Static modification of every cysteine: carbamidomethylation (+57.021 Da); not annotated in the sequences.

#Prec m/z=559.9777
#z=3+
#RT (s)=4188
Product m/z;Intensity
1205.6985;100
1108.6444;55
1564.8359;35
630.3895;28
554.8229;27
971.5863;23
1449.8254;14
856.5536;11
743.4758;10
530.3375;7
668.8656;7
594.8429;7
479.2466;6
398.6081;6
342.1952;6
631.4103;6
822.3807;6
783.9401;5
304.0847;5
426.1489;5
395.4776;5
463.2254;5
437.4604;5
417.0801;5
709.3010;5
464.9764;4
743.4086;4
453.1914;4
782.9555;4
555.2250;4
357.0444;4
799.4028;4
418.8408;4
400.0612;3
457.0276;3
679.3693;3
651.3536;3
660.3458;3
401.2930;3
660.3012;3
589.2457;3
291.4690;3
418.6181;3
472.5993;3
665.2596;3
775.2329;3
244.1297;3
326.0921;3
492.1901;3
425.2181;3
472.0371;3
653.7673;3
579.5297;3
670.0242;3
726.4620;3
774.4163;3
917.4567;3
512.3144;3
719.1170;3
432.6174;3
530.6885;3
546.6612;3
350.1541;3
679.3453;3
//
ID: IDLMPHDLITQLLR, 99%
Elemental formula: C75H128N20O21S | Calculated mass: 1676.9284 Da | Error: -10.2 ppm | Backbone bonds with an ion: 10 of 13 | From protein: Gamma-tubulin complex component 2 (TUBGCP2, Q9BSJ2) | Location: 575-588 | Organism: Homo sapiens | Measured neutral mass: 1676.911 Da
Explained peaks: y3 401.2930, PHDL internal 463.2254, y4-NH3 512.3144, y9^2 554.8229, y10-NH3^2 594.8429, y5 630.3895, y11^2 668.8656, y6-NH3 726.4620, b13-H2O^2 743.4086, y6 743.4758, y13-NH3^2 774.4163, b7 822.3807, y7 856.5536, b8-H2O 917.4567, y8 971.5863, y9 1108.6444, y10 1205.6985, y12 1449.8254, y13 1564.8359

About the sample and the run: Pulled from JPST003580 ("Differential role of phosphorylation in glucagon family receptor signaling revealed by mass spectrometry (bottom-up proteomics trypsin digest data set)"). Sample from Homo sapiens. The sample: strain: FreeStyle 293-F; material: cells; treatment: GIP (1-42); dose: 1 µM; time: 10 min. Enzymatic digestion was performed using trypsin.